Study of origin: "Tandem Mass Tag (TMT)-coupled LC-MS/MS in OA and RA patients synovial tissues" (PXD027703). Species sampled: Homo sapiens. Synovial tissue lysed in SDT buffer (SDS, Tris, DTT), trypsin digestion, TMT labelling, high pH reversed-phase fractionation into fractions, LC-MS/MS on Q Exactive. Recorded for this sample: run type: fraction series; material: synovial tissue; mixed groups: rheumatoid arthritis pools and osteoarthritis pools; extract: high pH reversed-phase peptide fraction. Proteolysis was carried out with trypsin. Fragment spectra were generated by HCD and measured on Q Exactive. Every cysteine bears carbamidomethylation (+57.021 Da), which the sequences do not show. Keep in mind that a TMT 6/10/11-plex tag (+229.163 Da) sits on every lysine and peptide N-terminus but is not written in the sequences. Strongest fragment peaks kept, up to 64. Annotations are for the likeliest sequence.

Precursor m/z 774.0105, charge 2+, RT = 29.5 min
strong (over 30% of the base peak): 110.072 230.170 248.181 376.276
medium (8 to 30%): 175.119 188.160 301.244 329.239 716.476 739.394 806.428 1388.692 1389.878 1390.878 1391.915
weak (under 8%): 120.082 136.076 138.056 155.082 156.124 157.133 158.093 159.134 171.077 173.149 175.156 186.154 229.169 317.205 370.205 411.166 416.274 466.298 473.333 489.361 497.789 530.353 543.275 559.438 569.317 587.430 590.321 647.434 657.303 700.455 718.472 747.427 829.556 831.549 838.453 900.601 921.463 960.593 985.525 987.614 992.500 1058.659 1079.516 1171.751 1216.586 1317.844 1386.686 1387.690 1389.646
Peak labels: y1 +K = 376.276, y2 +L = 489.361, y4 +SA = 647.434, y5 +A = 718.472, y6 +L = 831.549, y6(2+) = 416.274, y7 +E = 960.593, b1 +K = 587.430, b2 +E = 716.476, b3 +L = 829.556, b4 +A = 900.601, b5 +S = 987.614, b6 +A = 1058.659, b7 +L = 1171.751, y5-H2O = 700.455, a1 = 559.438, tag ion = 230.170
Likeliest peptide: KELASALK, probability 0.99
Modifications: only the fixed ones
Molecular formula: C62[13C]12H130N13[15N]3O18
Monoisotopic mass: 1546.0063 Da
Precursor error: +0.1 ppm
Matched intensity: 35%
Backbone bonds with an ion: 7 of 7
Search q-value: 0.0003
Precursor neutral mass: 1546.006 Da